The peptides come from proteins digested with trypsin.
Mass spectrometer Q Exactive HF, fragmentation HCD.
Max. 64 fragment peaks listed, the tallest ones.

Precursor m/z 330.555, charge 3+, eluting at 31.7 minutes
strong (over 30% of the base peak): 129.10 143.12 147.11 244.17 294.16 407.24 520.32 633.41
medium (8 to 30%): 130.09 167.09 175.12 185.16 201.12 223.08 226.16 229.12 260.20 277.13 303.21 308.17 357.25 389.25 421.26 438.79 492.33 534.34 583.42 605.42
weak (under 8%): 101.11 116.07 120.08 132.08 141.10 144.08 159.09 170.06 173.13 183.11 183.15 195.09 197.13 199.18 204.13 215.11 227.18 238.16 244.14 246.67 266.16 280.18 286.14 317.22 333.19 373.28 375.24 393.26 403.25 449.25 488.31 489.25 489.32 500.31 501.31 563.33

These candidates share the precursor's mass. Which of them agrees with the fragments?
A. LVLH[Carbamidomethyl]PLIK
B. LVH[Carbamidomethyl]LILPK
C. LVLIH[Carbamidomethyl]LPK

B: LVH[Carbamidomethyl]LILPK.

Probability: 0.90
Assignments:
  101.11 imm K
  129.10 y1-H2O
  130.09 y1-NH3
  147.11 y1
  185.16 a2
  199.18 int LI-CO
  226.16 y2-H2O
  227.18 int LI
  244.17 y2
  266.16 int VH[Carbamidomethyl]-CO
  280.18 int H[Carbamidomethyl]L-CO
  294.16 int VH[Carbamidomethyl]
  308.17 int H[Carbamidomethyl]L
  357.25 y3
  389.25 y6^2
  407.24 b3
  421.26 int H[Carbamidomethyl]LI
  438.79 y7^2
  492.33 a4
  520.32 b4
  534.34 int H[Carbamidomethyl]LIL
  583.42 y5
  605.42 a5
  633.41 b5